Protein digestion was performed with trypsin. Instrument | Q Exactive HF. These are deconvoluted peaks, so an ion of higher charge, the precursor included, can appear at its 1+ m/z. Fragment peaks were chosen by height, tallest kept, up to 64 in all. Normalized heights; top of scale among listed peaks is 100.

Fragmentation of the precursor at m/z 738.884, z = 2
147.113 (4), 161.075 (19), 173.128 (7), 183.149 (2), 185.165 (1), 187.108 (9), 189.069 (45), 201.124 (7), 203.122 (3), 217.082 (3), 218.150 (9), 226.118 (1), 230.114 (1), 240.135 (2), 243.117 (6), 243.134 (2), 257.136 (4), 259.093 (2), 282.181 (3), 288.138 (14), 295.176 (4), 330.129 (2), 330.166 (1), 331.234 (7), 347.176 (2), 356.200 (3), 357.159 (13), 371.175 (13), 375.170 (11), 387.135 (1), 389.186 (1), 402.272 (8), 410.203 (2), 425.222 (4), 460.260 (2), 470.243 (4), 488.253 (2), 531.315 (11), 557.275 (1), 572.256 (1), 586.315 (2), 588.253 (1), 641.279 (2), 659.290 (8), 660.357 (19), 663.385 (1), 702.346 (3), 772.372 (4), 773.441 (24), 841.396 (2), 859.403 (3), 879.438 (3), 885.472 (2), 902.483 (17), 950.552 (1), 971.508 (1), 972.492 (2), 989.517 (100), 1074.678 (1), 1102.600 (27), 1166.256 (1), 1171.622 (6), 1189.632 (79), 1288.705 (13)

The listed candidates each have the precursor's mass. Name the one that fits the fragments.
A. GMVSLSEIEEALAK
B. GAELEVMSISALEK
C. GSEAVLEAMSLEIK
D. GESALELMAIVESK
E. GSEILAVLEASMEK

Option A.

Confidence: 0.99
Identified fragments: y1 at 147.11; a2 at 161.08; internal VS at 187.11; b2 at 189.07; y2-NH3 at 201.12; internal SE at 217.08; y2 at 218.15; internal EI at 243.13; internal EE at 259.09; b3 at 288.14; internal EEA at 330.13; internal LSE at 330.17; y3 at 331.23; a4 at 347.18; b4-H2O at 357.16; b4 at 375.17; y4 at 402.27; a5 at 460.26; b5-H2O at 470.24; b5 at 488.25; y5 at 531.32; b6-H2O at 557.28; y11-H2O++ at 586.32; y6 at 660.36; y7 at 773.44; y8 at 902.48; y9-H2O at 971.51; y9-NH3 at 972.49; y9 at 989.52; y10 at 1102.60; y11-H2O at 1171.62; y11 at 1189.63; y12 at 1288.71